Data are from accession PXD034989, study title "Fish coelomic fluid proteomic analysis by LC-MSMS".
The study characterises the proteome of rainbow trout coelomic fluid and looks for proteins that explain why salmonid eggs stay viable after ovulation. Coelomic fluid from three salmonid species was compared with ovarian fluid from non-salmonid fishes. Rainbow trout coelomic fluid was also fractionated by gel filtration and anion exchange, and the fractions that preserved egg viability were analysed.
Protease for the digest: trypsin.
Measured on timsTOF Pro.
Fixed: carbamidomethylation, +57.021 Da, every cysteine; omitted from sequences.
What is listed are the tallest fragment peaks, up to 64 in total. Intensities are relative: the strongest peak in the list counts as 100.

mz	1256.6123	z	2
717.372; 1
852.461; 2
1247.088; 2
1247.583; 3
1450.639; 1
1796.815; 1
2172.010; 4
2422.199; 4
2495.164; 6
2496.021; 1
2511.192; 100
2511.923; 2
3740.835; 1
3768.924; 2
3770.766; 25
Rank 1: AQAAPLTQDFM(ox)TQFTQEAEQLK (confidence 0.60)
Precursor neutral mass: 2511.210 Da
Peak labels:
1247.583,p-H2O²⁺
717.372,y6